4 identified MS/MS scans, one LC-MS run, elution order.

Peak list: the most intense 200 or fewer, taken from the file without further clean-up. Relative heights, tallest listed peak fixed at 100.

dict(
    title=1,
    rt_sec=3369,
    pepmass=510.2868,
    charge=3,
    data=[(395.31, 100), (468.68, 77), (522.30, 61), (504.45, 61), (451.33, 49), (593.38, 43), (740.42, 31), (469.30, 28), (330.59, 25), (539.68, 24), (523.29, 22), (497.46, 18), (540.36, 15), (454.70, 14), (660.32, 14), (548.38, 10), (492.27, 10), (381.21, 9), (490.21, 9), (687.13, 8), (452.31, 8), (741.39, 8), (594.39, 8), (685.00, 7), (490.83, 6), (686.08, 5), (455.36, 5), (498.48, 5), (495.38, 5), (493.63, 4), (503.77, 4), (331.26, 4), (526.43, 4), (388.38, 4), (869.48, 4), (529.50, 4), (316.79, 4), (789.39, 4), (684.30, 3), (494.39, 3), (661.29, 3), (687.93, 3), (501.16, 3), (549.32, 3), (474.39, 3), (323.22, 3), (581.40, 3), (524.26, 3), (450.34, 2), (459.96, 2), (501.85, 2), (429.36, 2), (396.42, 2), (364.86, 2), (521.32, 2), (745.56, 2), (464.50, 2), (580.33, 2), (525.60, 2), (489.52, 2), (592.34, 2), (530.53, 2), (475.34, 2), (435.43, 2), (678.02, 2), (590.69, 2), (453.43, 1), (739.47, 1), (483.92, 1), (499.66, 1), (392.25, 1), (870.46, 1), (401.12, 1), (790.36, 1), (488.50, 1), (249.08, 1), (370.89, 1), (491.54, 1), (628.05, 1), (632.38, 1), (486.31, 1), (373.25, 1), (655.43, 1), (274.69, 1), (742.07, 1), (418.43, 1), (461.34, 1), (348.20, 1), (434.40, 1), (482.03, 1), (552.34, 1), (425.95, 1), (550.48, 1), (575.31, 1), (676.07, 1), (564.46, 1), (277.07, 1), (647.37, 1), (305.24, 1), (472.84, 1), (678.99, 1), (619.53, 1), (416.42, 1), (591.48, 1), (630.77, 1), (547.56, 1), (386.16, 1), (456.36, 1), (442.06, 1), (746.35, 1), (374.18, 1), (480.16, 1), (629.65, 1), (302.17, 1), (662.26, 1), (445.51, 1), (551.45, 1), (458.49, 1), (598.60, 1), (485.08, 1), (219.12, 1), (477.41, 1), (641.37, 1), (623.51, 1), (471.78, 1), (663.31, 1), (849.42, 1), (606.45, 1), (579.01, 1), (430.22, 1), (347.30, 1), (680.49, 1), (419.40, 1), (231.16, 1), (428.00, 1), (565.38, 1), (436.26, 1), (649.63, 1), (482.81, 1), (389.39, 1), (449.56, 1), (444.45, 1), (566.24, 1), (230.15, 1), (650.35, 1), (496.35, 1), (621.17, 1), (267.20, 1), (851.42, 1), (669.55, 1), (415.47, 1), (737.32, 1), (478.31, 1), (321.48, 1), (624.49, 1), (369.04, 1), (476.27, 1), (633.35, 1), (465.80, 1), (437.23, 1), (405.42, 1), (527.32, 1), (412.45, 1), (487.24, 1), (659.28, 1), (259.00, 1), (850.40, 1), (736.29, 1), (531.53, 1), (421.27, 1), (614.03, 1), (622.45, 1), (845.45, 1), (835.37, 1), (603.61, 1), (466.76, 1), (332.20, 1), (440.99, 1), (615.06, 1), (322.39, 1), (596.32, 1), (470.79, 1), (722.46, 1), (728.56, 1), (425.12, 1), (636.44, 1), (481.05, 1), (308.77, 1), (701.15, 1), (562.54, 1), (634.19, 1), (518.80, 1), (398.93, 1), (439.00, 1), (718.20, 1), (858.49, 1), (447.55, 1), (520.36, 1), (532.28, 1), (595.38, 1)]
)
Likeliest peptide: [+304.2071]-SMHEFAAK[+304.2071] (99%)
Theoretical neutral mass: 1527.8365 Da; Mass error: +1.4 ppm; Protein's organism: Rattus norvegicus
Fragment ions:
395.31  b_4²⁺
451.33  y_1
452.31  y_1 iso1
468.68  b_5²⁺
503.77  y_6²⁺
522.30  y_2
539.68  b_7²⁺
593.38  y_3
594.39  y_3 iso1
660.32  b_3
661.29  b_3 iso1
740.42  y_4
741.39  y_4 iso1
789.39  b_4
790.36  b_4 iso1
869.48  y_5
870.46  y_5 iso1

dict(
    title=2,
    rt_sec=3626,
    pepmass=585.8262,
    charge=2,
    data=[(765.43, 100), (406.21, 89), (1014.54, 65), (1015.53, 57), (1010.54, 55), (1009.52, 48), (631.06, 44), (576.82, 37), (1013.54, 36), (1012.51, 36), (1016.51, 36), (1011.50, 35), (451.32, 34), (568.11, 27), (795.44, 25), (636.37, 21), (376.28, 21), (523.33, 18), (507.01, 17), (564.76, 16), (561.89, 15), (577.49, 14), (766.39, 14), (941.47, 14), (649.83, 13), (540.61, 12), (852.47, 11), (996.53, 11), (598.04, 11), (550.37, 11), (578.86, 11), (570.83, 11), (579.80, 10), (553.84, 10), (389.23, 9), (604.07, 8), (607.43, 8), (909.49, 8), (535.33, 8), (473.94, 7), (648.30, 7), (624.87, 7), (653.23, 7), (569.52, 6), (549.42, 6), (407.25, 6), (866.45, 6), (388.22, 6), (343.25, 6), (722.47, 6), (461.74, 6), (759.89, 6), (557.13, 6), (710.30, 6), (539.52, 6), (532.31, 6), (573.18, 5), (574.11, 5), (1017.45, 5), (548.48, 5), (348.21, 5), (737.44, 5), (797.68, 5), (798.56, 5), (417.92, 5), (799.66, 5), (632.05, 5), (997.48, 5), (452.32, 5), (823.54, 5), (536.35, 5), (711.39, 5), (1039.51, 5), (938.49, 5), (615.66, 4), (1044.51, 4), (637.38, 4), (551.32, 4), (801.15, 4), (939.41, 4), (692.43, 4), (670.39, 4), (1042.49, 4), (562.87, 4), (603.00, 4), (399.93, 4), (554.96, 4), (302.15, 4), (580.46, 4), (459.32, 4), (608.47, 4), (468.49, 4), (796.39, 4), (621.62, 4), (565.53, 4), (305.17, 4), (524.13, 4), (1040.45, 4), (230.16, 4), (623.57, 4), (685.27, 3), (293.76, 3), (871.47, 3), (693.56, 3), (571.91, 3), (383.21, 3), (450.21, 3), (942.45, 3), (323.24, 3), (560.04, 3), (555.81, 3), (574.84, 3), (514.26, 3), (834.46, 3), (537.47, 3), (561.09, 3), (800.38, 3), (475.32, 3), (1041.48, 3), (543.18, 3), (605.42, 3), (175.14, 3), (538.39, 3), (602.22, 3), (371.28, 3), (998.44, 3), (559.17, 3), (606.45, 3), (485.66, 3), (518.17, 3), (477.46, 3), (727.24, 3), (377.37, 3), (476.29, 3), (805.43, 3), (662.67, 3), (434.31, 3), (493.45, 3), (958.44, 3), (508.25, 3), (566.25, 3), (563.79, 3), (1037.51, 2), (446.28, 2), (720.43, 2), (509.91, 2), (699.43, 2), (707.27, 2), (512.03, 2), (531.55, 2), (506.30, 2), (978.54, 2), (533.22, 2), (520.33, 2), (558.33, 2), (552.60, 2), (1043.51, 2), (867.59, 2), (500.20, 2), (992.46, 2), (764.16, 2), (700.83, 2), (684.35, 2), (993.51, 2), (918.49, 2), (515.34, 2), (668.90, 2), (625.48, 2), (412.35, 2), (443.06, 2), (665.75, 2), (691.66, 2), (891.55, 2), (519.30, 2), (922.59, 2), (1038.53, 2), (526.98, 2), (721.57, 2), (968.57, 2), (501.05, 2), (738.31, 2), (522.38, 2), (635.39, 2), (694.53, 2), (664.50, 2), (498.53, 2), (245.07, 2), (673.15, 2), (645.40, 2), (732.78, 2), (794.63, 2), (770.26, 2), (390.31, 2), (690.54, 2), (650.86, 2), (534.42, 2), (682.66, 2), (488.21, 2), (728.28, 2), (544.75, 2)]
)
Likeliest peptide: [+304.2071]-AFLESGSR (99%)
Theoretical neutral mass: 1169.6365 Da; Mass error: +1.1 ppm; Protein's organism: Rattus norvegicus
Fragment ions:
175.14  y_1
376.28  b_1
377.37  b_1 iso1
388.22  y_4-H2O
389.23  y_4-NH3 or y_7-H2O²⁺
406.21  y_4
407.25  y_4 iso1
523.33  b_2
576.82  prec-H2O²⁺
636.37  b_3
637.38  b_3 iso1
648.30  y_6
765.43  b_4
766.39  b_4 iso1
795.44  y_7
796.39  y_7 iso1
834.46  b_5-H2O
852.47  b_5
909.49  b_6
978.54  b_7-H2O
996.53  b_7
997.48  b_7 iso1

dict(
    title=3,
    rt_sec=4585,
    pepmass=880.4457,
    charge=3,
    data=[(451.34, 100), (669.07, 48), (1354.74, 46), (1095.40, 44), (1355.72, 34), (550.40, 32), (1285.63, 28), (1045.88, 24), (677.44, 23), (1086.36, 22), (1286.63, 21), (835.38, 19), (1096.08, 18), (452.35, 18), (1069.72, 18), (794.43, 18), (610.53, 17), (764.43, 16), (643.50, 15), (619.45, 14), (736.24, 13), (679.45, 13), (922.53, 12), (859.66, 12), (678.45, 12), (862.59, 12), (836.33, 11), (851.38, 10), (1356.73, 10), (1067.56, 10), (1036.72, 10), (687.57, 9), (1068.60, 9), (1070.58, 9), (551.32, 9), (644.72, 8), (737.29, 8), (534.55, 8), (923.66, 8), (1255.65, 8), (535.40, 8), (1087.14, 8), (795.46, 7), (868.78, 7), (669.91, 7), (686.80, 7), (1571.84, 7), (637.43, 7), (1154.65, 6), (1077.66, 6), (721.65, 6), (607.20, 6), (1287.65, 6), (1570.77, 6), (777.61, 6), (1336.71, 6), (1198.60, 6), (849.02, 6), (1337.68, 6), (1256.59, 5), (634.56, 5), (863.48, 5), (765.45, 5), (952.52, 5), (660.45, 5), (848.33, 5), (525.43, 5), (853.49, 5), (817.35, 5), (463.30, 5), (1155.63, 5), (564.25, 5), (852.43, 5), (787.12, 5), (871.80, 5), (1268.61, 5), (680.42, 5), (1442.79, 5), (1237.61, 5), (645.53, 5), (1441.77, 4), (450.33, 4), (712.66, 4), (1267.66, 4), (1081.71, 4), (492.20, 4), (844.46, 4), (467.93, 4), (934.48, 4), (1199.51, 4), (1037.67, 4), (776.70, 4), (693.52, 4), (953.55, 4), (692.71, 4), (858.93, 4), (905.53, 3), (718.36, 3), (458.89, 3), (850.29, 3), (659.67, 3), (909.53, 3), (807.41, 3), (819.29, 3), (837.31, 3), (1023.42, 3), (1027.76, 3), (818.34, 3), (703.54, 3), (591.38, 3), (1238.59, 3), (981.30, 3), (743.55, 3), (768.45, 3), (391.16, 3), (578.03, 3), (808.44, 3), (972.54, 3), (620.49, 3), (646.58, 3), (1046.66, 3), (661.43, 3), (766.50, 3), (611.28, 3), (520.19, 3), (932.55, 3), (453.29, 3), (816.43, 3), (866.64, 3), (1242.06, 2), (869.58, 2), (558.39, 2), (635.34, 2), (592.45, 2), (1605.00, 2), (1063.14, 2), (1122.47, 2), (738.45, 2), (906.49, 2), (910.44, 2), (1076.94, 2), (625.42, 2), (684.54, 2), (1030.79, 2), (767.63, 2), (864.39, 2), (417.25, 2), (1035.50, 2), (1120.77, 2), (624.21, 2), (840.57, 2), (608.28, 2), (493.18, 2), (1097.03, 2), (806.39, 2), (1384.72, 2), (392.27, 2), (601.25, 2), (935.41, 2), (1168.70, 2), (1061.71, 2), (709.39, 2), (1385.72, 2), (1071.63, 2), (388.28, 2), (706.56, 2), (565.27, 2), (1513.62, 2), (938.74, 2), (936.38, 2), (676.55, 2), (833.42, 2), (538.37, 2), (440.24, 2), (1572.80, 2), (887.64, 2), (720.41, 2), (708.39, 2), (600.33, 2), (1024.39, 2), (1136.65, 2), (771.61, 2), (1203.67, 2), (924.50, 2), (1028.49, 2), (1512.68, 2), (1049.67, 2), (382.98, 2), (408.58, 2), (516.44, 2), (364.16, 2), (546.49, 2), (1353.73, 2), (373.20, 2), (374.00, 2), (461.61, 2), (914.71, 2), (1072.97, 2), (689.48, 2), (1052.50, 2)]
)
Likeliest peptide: [+304.2071]-SATLSSTDSTVSEM[+15.9949]QDEVK[+304.2071] (99%)
Theoretical neutral mass: 2638.3141 Da; Mass error: +0.5 ppm; Protein's organism: Rattus norvegicus
Fragment ions:
451.34  y_1
452.35  y_1 iso1
463.30  b_2
550.40  y_2
551.32  y_2 iso1
564.25  b_3
565.27  b_3 iso1
619.45  b_10-H2O²⁺
643.50  y_8²⁺
669.07  b_11-H2O²⁺
677.44  b_4
678.45  b_4 iso1
679.45  y_3
680.42  y_3 iso1
764.43  b_5
765.45  b_5 iso1
794.43  y_4
795.46  y_4 iso1
835.38  y_12-H2O²⁺
851.38  b_6
852.43  b_6 iso1
859.66  b_14²⁺
922.53  y_5
952.52  b_7
953.55  b_7 iso1
1036.72  b_17-H2O²⁺
1045.88  b_17²⁺
1067.56  b_8
1069.72  y_6
1070.58  y_6 iso1
1095.40  b_18²⁺
1154.65  b_9
1155.63  b_9 iso1
1198.60  y_7
1199.51  y_7 iso1
1255.65  b_10
1256.59  b_10 iso1
1267.66  y_8-H2O
1285.63  y_8
1286.63  y_8 iso1
1354.74  b_11
1355.72  b_11 iso1
1384.72  y_9
1385.72  y_9 iso1
1441.77  b_12
1442.79  b_12 iso1
1570.77  b_13
1571.84  b_13 iso1

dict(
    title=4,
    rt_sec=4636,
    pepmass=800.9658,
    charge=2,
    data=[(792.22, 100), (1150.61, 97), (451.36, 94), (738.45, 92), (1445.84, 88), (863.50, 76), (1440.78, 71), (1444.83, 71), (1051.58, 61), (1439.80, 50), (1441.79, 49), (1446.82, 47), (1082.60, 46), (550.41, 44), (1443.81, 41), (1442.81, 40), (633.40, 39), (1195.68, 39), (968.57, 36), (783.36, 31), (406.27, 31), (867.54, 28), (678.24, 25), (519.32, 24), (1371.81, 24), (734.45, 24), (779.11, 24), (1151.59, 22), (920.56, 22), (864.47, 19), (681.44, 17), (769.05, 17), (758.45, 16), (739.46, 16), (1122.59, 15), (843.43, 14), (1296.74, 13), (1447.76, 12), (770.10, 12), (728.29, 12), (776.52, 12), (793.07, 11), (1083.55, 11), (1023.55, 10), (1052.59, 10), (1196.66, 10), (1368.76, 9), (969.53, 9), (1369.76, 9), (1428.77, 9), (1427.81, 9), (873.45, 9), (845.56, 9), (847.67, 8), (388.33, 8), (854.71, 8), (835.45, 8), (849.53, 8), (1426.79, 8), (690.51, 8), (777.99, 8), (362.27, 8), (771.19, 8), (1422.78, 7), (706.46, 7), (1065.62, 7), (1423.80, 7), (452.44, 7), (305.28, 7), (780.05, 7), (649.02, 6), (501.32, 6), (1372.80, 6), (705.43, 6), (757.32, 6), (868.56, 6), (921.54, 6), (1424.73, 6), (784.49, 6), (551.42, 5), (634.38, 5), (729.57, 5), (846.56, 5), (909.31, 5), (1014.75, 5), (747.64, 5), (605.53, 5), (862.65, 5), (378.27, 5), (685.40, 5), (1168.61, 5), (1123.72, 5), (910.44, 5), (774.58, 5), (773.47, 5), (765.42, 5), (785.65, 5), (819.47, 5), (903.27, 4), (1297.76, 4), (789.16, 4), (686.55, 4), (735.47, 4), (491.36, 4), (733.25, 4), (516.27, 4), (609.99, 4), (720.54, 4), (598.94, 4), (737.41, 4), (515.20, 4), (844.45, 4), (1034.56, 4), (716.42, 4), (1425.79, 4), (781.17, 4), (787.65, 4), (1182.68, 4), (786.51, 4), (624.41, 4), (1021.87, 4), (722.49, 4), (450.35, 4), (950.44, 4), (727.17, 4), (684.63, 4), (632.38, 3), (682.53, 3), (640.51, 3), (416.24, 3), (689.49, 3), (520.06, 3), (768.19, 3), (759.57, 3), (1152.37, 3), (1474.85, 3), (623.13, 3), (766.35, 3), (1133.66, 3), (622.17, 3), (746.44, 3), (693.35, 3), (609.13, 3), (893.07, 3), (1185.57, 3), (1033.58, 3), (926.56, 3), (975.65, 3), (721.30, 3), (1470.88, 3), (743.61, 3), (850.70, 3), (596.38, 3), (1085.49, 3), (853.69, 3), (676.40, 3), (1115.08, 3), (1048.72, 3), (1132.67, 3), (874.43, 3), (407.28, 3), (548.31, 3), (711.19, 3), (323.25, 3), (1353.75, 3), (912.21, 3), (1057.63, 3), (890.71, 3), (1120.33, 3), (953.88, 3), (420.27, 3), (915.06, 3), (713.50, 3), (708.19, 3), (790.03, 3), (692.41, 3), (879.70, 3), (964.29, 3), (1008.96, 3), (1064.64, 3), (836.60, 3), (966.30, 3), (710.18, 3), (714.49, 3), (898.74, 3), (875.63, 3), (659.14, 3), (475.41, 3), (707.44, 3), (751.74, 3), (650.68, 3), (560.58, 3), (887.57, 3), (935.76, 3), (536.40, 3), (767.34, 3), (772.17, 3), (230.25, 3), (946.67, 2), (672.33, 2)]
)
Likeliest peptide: [+304.2071]-TLNTEGMVK[+304.2071] (99%)
Theoretical neutral mass: 1599.9151 Da; Mass error: +1.2 ppm; Protein's organism: Rattus norvegicus
Fragment ions:
378.27  a_1
406.27  b_1
407.28  b_1 iso1
451.36  y_1
452.44  y_1 iso1
491.36  a_2
501.32  b_2-H2O
519.32  b_2
550.41  y_2
551.42  y_2 iso1
633.40  b_3
634.38  b_3 iso1
681.44  y_3
682.53  y_3 iso1
716.42  b_4-H2O
734.45  b_4
735.47  b_4 iso1
738.45  y_4
739.46  y_4 iso1
792.22  prec-H2O²⁺
845.56  b_5-H2O
849.53  y_5-H2O
850.70  y_5-H2O iso1
863.50  b_5
864.47  b_5 iso1
867.54  y_5
868.56  y_5 iso1
920.56  b_6
921.54  b_6 iso1
968.57  y_6
969.53  y_6 iso1
1023.55  a_7
1033.58  b_7-H2O
1034.56  b_7-NH3
1051.58  b_7
1052.59  b_7 iso1
1065.62  y_7-NH3
1082.60  y_7
1083.55  y_7 iso1
1122.59  a_8
1150.61  b_8
1151.59  b_8 iso1
1195.68  y_8
1196.66  y_8 iso1

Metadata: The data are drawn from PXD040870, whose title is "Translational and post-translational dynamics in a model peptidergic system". This one is from Rattus norvegicus. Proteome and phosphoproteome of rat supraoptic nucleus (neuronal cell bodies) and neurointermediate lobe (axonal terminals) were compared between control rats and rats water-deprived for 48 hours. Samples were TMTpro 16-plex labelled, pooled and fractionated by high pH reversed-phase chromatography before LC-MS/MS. Sample details: strain: Sprague Dawley; material: supraoptic nucleus (neuronal cell bodies); group: treatments mixed within TMT plex: control and 48 h water deprivation; fraction: 12. enzyme=trypsin. Note that the data were acquired on Orbitrap Fusion Lumos with CID fragmentation. Fragments were measured at unit resolution, so match them within 0.5 m/z.